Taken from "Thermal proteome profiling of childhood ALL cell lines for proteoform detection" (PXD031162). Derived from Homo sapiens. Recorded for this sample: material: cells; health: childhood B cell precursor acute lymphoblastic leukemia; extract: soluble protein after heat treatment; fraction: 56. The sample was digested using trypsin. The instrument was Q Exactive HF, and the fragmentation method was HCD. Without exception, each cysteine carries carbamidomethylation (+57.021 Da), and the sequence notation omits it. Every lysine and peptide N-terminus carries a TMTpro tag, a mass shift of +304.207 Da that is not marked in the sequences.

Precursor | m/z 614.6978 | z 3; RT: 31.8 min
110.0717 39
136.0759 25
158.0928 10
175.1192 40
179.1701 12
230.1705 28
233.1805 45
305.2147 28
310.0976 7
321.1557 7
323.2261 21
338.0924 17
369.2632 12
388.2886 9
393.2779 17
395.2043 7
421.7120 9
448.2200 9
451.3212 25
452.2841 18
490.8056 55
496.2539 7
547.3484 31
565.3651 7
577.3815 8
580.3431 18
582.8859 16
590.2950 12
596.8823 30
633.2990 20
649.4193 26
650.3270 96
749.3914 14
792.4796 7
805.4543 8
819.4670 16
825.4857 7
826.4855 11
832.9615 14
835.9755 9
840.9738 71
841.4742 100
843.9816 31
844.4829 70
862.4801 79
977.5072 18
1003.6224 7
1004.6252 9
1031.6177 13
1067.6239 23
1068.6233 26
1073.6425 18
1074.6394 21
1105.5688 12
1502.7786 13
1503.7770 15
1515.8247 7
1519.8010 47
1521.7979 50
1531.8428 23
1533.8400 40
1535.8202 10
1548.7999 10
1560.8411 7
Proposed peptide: KQDLVPGTGYR
Probability: 99%
Close rivals: none
Molecular formula: C70[13C]14H138N18[15N]4O23 | Bond coverage: 8 of 10 | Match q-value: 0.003 | Protein match: Host cell factor 2 (HCFC2, Q9Y5Z7) | Protein's organism: Homo sapiens | Neutral mass: 1841.072 Da
Peak annotations:
- 136.0759: immonium Y
- 158.0928: y1-NH3
- 175.1192: y1
- 305.2147: intact tag
- 321.1557: y2-NH3
- 369.2632: b1^2+
- 395.2043: y3
- 490.8056: b3^2+
- 496.2539: y4
- 547.3484: b4^2+
- 596.8823: b5^2+
- 633.2990: y6-NH3
- 650.3270: y6
- 749.3914: y7
- 825.4857: b10-H2O^2+
- 862.4801: y8
- 977.5072: y9
- 1105.5688: y10